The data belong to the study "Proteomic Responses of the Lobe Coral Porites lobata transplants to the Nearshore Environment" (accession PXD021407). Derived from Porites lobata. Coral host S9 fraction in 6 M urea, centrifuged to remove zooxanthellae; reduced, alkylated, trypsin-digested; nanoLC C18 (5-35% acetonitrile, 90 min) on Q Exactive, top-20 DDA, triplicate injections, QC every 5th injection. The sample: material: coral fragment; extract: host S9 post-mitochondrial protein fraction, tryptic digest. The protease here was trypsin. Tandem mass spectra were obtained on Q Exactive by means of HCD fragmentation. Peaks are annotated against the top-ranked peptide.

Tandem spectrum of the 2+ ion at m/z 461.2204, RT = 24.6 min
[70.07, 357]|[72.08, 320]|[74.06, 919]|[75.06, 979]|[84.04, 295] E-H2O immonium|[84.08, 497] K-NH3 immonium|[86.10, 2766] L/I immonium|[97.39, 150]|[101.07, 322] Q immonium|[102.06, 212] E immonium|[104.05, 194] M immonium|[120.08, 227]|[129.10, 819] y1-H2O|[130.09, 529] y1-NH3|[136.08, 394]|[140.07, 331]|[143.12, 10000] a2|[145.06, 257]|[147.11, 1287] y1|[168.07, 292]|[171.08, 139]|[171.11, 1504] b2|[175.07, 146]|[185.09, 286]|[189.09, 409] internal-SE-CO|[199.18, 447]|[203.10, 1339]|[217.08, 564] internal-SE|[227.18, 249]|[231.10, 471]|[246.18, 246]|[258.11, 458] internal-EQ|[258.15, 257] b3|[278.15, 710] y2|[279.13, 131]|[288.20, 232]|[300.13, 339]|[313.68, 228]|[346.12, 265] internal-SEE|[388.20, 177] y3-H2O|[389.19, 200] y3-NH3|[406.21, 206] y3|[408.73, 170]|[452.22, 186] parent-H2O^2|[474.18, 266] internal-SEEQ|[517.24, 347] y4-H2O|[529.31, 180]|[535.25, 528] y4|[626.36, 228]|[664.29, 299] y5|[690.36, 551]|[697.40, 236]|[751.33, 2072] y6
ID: GISEEQMK
Estimated confidence: 99%
Modified residues: none | Precursor error: -1.2 ppm | Matched intensity: 72% | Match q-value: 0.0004 | Protein: Alpha-actinin (PLOB_00047588, A0ABN8PTB9) | Organism: Porites lobata